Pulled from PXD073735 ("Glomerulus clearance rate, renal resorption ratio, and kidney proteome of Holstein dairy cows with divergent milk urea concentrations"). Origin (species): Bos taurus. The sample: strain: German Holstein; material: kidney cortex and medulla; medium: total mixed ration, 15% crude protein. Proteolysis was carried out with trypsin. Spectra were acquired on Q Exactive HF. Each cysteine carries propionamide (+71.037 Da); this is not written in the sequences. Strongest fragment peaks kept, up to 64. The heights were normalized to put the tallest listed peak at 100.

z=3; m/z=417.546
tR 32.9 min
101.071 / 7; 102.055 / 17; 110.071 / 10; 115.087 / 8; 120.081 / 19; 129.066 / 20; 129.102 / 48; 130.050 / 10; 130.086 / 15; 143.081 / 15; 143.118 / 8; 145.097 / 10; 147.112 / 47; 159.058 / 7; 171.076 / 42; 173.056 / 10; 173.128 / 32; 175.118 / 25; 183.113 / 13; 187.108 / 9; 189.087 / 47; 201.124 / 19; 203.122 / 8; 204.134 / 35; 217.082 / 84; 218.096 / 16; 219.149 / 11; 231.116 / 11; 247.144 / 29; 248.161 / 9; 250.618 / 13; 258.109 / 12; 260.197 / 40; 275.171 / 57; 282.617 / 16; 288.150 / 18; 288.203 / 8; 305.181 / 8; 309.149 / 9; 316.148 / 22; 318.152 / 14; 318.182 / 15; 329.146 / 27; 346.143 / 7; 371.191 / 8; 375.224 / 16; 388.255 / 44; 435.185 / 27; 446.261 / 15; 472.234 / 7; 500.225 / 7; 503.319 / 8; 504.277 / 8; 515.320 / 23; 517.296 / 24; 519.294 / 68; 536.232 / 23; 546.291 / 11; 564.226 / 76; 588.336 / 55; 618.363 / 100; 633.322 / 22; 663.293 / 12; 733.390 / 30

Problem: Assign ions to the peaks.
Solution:
102.055	immonium E
129.102	y1-H2O
130.086	y1-NH3
147.112	y1
218.096	b3^2
258.109	int. AAD
260.197	y2
282.617	b4^2
288.150	b2
329.146	int. AAAD
371.191	int. EVAA
375.224	y3
435.185	b3
446.261	y4
500.225	b4-CH4SO
517.296	y5
536.232	a4
564.226	b4
588.336	y6
663.293	b5

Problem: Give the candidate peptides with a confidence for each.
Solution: RMM[+15.9949]EVAAADIK
Confidence in the match: probable
Other contenders: RM[+15.9949]MEVAAADIK, unlikely
The peaks do not settle the modification site.

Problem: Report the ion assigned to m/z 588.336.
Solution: The annotation at m/z 588.336 is y6, which stands for the last 6 residues (AAADIK), charge 1+.

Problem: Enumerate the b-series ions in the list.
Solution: b2, b3, b4 and b5.

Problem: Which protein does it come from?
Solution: Cytosolic non-specific dipeptidase (CNDP2, Q3ZC84), residues 43 to 53.

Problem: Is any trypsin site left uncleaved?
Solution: Yes, 1; the enzyme did not cut after R1.